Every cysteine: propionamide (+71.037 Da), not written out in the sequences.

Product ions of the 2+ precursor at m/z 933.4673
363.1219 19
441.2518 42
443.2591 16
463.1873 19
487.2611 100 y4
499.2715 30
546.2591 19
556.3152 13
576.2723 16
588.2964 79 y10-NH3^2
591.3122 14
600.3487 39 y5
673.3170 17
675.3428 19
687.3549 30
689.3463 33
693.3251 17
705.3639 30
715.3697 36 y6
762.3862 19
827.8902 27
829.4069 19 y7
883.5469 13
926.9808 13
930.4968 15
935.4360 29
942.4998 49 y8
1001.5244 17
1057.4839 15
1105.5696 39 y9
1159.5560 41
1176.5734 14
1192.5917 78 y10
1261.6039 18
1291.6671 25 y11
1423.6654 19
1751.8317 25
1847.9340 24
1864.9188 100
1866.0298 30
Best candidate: LVCGMVSYLNDLPSQR
Est. probability: 0.99
Chemical formula: C80H132N22O25S2; Calculated monoisotopic mass: 1864.9175 Da; Precursor mass error: +1.3 ppm; Explained intensity: 38%; Bonds covered: 8 of 15; Protein: Peroxisomal acyl-coenzyme A oxidase 1 (ACOX1, Q15067); Measured neutral mass: 1864.920 Da

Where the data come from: The sample was obtained from Homo sapiens. Conditions of this sample: material: cerebral cortex; clinical group: Alzheimer disease; extract: sarkosyl-insoluble fraction. Protein cleavage by trypsin. Run on timsTOF Pro.